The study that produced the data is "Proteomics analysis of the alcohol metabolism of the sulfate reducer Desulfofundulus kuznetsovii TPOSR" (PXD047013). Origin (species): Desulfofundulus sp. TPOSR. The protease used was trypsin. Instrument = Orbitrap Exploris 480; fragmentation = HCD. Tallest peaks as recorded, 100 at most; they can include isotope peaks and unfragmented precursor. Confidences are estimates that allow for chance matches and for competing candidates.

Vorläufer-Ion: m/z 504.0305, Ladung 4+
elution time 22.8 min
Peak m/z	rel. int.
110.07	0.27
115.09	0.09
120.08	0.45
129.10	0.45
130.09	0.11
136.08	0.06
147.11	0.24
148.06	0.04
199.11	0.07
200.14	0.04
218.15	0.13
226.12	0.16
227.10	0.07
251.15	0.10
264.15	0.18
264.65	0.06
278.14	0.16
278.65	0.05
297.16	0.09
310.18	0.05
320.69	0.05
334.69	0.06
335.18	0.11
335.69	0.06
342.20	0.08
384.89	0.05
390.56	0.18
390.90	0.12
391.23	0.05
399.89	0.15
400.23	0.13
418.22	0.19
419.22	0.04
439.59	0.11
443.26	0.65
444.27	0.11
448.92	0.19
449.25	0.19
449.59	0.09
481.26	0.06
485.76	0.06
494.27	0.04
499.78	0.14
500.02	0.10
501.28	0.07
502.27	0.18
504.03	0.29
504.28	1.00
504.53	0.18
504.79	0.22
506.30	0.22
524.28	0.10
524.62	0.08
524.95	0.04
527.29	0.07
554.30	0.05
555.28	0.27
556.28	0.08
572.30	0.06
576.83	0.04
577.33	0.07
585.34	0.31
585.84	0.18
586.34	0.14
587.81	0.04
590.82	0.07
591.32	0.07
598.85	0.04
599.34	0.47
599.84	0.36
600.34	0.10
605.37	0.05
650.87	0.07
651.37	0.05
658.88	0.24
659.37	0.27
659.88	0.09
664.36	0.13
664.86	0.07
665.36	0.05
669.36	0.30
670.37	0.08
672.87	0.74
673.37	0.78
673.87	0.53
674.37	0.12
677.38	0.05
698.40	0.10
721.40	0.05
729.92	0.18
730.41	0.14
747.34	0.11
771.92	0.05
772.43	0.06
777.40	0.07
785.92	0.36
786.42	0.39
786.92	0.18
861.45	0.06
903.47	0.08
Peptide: RFNHLYRPIFPEPQAK
Estimated confidence: very high, 99%
Modified residues: none; Calculated mass: 2012.0744 Da; Precursor mass error: +9.1 ppm; Intensity explained: 68%; Backbone bonds with an ion: 10 of 15; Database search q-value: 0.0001; Observed mass: 2012.093 Da
Peak assignments: 110.07 = Imm-H; 120.08 = Imm-F; 129.10 = y1-H2O+; 130.09 = y1-NH3+; 136.08 = Imm-Y; 147.11 = y1+; 199.11 = internal PE-CO; 200.14 = y2-H2O+; 218.15 = y2+; 226.12 = internal PQ; 227.10 = internal PE; 278.14 = b4++; 278.65 = b4++ iso1; 297.16 = internal PQA; 334.69 = b5++; 335.18 = y6++; 335.69 = y6++ iso1; 399.89 = b9+++; 400.23 = b9+++ iso1; 418.22 = b3+; 419.22 = b3+ iso1; 443.26 = y4+; 444.27 = y4+ iso1; 448.92 = b10+++; 449.25 = b10+++ iso1; 449.59 = b10+++ iso2; 481.26 = b11+++; 485.76 = b7-NH3++; 494.27 = b7++; 499.78 = p-NH3++++; 500.02 = p-NH3++++ iso1; 504.03 = p++++; 524.28 = b12+++; 524.62 = b12+++ iso1; 524.95 = b12+++ iso2; 527.29 = a4+; 554.30 = y5-H2O+; 555.28 = b4+; 556.28 = b4+ iso1; 572.30 = y5+; 590.82 = b9-NH3++; 591.32 = b9-NH3++ iso1; 599.34 = b9++; 599.84 = b9++ iso1; 600.34 = b9++ iso2; 664.36 = b10-NH3++; 664.86 = b10-NH3++ iso1; 665.36 = b10-NH3++ iso2; 669.36 = y6+; 670.37 = y6+ iso1; 672.87 = b10++; 673.37 = y11++; 673.87 = y11++ iso1; 674.37 = y11++ iso2; 721.40 = b11++; 729.92 = y12++; 730.41 = y12++ iso1; 777.40 = b12-NH3++; 785.92 = b12++; 786.42 = b12++ iso1; 786.92 = b12++ iso2